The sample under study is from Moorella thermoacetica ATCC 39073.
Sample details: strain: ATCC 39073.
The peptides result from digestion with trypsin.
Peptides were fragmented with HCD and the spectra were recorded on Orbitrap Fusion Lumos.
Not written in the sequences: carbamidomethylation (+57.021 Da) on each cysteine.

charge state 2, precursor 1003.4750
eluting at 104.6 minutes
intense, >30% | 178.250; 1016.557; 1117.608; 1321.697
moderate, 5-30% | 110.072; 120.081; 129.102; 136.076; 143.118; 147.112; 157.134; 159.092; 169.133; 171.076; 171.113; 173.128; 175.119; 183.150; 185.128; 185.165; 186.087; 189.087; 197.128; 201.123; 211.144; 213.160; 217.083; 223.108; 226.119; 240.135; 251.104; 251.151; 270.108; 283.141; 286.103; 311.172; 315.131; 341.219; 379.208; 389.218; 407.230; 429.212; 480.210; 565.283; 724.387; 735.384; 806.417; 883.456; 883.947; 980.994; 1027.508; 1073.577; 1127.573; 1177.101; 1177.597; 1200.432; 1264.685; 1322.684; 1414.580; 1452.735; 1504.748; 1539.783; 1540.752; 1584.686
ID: SYDTSMGFTPLAGLTMGTR
Estimated probability: 99%
Mods: none | Error: +3.5 ppm | Intensity explained: 50% | Cleavages seen: 11 of 18 | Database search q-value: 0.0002 | Precursor neutral mass: 2004.935 Da | Stretches of unproven order: S1-Y2, D3-T4, P10-L11, G13-L14, T15-T18
Ion assignments: y10 1016.557 | y13 1321.697 | y11 1117.608 | y1 175.119 | a2 223.108 | y15 1539.783 | y7 735.384 | y12 1264.685 | imm. Y 136.076 | y8 806.417 | y14 1452.735 | imm. F 120.081 | y5 565.283 | int(GL-28) 143.118 | int(LA) 185.128 | int(GL) 171.113 | b2 251.104 | int(LA-28) 157.134 | int(PL-28) 183.150 | int(PL) 211.144 | int(TS) 189.087 | int(DT) 217.083 | int(TS-18) 171.076